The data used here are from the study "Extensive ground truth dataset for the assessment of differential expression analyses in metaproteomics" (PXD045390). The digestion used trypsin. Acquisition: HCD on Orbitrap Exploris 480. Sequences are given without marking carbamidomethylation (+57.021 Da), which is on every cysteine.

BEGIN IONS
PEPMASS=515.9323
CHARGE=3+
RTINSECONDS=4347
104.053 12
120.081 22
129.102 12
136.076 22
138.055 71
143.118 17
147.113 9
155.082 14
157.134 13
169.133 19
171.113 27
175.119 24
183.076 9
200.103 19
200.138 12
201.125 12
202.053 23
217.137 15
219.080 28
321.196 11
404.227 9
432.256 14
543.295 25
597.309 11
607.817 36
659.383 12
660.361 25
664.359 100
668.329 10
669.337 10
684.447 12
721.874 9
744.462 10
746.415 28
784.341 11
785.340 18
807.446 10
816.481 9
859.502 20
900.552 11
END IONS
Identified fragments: y1 (175.119), y9^2+ (543.295), y10^2+ (607.817), y11^2+ (664.359), b2 (219.080), b2-CH4SO (155.082), imm(M) (104.053)
Interpretation: AM[Oxidation]IEGRPDWVLSR (0.90)
Mods: oxidation on M2 | Monoisotopic mass: 1544.7769 Da | Mass error: -1.2 ppm | Matched intensity: 31% | Cleavages seen: 4 of 12 | Observed mass: 1544.775 Da | Stretches of unproven order: A1-M2, G5-S12
Likely also present: VALSNLVASR/2 at m/z 515.31, with b2 (171.113), y4 (432.256), y6 (659.383), y7 (746.415), y8 (859.502)